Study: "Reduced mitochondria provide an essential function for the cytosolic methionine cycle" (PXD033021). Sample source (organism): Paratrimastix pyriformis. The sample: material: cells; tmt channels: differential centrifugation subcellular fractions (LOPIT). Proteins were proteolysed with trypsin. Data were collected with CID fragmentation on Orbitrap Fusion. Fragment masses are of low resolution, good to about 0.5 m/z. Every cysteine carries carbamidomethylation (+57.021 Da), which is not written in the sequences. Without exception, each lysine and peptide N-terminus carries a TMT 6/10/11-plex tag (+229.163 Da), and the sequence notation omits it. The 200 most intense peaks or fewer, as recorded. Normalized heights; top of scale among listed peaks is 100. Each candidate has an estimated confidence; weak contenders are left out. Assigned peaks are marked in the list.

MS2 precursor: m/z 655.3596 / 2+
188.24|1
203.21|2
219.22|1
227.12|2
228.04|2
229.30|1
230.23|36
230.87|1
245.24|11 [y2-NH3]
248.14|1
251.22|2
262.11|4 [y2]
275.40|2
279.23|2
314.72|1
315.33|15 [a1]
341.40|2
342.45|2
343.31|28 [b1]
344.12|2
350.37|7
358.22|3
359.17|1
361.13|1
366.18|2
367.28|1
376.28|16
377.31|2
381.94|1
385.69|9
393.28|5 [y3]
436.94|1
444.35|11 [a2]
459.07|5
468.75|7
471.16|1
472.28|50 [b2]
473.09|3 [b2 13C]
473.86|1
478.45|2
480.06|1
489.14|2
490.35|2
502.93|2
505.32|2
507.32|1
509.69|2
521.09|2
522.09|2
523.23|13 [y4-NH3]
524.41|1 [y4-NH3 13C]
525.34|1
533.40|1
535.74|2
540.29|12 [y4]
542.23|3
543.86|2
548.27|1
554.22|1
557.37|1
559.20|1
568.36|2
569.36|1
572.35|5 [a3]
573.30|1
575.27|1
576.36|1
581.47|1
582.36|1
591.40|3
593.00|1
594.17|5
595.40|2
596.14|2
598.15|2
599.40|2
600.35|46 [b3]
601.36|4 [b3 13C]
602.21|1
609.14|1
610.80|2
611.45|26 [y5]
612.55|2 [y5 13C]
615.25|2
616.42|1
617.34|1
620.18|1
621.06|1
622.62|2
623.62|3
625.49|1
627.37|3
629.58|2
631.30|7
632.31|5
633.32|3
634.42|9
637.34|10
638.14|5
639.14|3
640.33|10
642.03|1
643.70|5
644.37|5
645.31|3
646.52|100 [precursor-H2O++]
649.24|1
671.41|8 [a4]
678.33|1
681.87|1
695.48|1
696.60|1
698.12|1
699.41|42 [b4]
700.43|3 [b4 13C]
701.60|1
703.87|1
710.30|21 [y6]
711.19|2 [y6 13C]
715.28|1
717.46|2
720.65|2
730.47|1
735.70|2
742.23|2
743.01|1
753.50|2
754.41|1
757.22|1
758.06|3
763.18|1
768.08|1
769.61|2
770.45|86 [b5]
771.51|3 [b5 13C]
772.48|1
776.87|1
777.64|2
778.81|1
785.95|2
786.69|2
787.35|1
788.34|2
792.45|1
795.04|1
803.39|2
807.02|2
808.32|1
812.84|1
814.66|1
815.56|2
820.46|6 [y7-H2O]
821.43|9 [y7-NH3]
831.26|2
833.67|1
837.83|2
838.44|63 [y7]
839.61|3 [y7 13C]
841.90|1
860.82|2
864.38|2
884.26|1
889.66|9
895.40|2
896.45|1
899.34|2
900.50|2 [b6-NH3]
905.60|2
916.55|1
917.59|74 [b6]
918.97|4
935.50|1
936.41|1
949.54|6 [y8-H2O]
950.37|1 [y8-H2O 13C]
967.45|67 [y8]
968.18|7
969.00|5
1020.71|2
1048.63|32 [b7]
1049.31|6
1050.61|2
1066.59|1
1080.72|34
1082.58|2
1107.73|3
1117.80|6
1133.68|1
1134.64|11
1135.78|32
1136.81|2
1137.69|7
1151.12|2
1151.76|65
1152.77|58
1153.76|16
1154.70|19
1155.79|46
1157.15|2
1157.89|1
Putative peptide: LEQVAFMSR
Match probability: 99%
Modified residues: only the fixed ones
Mass error: -1.3 ppm
Share of listed intensity explained: 53%
Cleavages seen: 7 of 8
Source protein: L-type lectin-like domain-containing protein (PAPYR_3401, A0ABQ8URN2)
Position in protein: 336-344
Species: Paratrimastix pyriformis
Precursor neutral mass: 1308.705 Da
Stretches of unproven order: S8-R9